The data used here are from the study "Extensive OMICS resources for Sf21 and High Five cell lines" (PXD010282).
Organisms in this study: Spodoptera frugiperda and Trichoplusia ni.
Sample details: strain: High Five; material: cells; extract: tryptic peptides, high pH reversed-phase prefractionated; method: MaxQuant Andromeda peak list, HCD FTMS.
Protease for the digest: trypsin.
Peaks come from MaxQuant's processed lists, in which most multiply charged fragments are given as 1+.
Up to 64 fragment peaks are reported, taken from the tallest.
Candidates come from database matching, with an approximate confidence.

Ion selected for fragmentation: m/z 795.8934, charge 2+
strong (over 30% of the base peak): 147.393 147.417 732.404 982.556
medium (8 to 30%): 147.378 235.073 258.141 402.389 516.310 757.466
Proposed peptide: M[Oxidation]STGDTPQAAVQIQK (highly likely)
PTMs: oxidation on M1; Elemental formula: C65H111N19O25S; Calculated mass: 1589.7719 Da; Mass error: +0.2 ppm; Intensity explained: 48%; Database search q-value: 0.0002; Residues whose order the peaks leave open: M1-S2, T3-T6, P7-Q8, A9-V11, Q12-K15
Peak identities: y4 = 516.310, y7 = 757.466, y9 = 982.556, b2 = 235.073, y2-NH3 = 258.141